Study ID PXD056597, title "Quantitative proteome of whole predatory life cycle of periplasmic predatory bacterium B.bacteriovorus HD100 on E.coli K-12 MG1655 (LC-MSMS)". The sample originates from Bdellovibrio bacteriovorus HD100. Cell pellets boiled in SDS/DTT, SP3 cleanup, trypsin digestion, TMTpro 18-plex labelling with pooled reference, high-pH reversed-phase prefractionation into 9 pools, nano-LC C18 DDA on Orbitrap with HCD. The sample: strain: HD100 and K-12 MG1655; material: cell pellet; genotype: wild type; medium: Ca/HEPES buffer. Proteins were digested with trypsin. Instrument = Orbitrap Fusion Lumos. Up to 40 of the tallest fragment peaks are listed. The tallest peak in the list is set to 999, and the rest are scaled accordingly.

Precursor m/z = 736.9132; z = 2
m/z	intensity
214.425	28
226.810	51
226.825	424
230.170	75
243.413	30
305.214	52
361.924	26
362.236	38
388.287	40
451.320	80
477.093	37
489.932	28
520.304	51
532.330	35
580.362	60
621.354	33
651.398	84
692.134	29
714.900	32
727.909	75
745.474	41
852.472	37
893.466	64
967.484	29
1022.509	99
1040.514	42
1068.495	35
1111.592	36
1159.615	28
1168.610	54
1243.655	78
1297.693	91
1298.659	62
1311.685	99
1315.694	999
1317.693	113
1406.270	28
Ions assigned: y1 = 451.320, y2 = 580.362, y3 = 651.398, y5 = 852.472, y8 = 1111.592, b1 = 362.236, b3 = 520.304, b4 = 621.354, b7 = 893.466, b8 = 1022.509, p-H2O^2+ = 727.909, intact tag = 305.214
Candidates, best first: {"[+304.2071]-GGTTNSAEK[+304.2071]": "near certain, 99%"}
PTMs: a TMTpro tag on the N-terminus and a TMTpro tag on K9; Chemical formula: C49[13C]14H107N13[15N]4O22; Calculated mass: 1471.8128 Da; Protein: Pullulanase (amyX, Q6MNL9); Protein positions: 551-559; Precursor neutral mass: 1471.812 Da